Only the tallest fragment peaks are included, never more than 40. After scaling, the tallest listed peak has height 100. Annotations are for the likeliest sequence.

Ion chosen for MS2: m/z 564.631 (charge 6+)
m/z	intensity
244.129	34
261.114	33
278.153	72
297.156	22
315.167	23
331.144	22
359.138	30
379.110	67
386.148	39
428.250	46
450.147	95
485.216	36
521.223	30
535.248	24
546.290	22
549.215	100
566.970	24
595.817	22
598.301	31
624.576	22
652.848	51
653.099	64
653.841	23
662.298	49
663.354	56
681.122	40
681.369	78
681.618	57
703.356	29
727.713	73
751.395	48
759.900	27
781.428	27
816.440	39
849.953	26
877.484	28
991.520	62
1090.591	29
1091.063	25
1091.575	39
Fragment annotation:
* 549.215 = b5
* 450.147 = b4
* 727.713 = y18³⁺
* 278.153 = y2
* 379.110 = b3
* 991.520 = y8
* 662.298 = b6
* 751.395 = y19³⁺
* 428.250 = int(LDKA)
* 386.148 = b4-CH4SO
* 485.216 = b5-CH4SO
* 244.129 = int(DK)
* 598.301 = b6-CH4SO
* 521.223 = a5
* 1090.591 = y9
* 877.484 = y7
* 781.428 = y13²⁺
* 849.953 = y14²⁺
* 1091.063 = y18²⁺
* 566.970 = y14³⁺
* 535.248 = y4
* 315.167 = int(DKA)
* 331.144 = int(C[Carbamidomethyl]AV)
Match: M[Oxidation]AC[Carbamidomethyl]AVLLLDKAPTFHHMQVLVNTVK[Methyl]QEMK
Match confidence: 25%
Alternative assignments: -
Measured neutral mass: 3381.742 Da

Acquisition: Sample: Nematostella vectensis. Digested with trypsin. The mass spectrometer used was Q Exactive, with HCD as the fragmentation method.